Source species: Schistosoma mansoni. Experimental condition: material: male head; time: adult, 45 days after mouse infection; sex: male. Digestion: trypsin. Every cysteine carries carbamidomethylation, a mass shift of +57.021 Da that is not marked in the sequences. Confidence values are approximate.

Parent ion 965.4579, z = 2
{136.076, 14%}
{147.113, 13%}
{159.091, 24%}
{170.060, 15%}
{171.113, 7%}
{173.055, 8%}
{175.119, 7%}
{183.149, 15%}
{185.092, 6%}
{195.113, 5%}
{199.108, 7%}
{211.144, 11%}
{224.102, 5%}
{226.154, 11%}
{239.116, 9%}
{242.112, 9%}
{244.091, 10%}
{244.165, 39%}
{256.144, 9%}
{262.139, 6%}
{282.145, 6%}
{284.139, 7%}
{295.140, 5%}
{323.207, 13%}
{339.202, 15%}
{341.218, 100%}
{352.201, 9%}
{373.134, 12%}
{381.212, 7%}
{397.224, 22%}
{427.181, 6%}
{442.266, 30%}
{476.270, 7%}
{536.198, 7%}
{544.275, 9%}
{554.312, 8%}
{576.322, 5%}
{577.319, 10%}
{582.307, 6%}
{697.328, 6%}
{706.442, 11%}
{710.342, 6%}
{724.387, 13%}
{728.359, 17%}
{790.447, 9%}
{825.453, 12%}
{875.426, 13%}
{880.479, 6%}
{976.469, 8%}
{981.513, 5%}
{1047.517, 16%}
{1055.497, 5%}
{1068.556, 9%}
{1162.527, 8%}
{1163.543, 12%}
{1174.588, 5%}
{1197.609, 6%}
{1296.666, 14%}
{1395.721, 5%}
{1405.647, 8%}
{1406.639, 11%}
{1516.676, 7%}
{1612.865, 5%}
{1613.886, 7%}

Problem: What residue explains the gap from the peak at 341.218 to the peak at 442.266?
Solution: The gap equals 101.048 and corresponds to threonine (T), which has a residue mass of 101.048.

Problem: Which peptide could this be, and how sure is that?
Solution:
1) WPLQGWDATFGGGDTPPK 99%

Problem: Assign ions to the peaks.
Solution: y1 at 147.113 | imm W at 159.091 | int(TP-CO) at 171.113 | int(GD) at 173.055 | int(PL-CO) at 183.149 | int(PP) at 195.113 | int(TP) at 199.108 | int(PL) at 211.144 | y2-H2O at 226.154 | y2 at 244.165 | a2 at 256.144 | b2 at 284.139 | y3-H2O at 323.207 | int(PLQ) at 339.202 | y3 at 341.218 | b3 at 397.224 | y4 at 442.266 | a5 at 554.312 | b5 at 582.307 | int(PLQGWD) at 697.328 | y8-H2O at 710.342 | y8 at 728.359 | y9 at 875.426 | y10 at 976.469 | y11 at 1047.517 | b9 at 1055.497 | y12 at 1162.527 | y14 at 1405.647 | y14 isotope at 1406.639 | y15-NH3 at 1516.676

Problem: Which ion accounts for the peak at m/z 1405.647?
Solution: Ion: y14. m/z: 1405.647. Corresponds to the last 14 residues (GWDATFGGGDTPPK), charge 1+.

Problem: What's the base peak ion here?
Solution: Ion: y3. m/z: 341.218. Corresponds to the last 3 residues (PPK), charge 1+.